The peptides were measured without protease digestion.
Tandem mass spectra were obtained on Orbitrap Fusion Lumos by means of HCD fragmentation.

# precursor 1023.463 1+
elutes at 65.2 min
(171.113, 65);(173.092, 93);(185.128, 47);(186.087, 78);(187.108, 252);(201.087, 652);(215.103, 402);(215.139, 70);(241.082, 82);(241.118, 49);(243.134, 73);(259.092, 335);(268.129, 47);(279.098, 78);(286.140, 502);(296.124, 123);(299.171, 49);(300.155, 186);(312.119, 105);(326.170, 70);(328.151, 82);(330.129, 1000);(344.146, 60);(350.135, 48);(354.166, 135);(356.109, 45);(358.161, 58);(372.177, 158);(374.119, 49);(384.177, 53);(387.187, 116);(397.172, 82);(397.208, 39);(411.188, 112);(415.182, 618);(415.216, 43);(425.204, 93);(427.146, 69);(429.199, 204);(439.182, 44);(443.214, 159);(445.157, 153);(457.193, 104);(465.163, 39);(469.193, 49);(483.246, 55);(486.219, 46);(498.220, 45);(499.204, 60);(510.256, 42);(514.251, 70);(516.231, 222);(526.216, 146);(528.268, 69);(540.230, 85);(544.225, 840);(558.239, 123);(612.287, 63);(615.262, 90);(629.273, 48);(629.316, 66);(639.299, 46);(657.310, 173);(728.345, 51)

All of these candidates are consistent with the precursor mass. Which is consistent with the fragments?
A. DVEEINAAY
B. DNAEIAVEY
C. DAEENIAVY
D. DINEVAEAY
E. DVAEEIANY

E

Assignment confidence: 99%
What each peak is: 330.129 (int(AEE)); 544.225 (b5); 415.182 (b4); 286.140 (b3); 215.103 (b2); 187.108 (a2); 516.231 (a5); 429.199 (int(VAEE)); 300.155 (int(VAE)); 657.310 (b6); 443.214 (int(AEEI)); 372.177 (int(EEI)); 526.216 (b5-H2O); 354.166 (int(EEI-H2O)); 296.124 (y2); 387.187 (a4); 312.119 (int(AEE-H2O)); 397.172 (b4-H2O); 629.316 (a6); 728.345 (b7); 299.171 (int(IAN)); 639.299 (b6-H2O)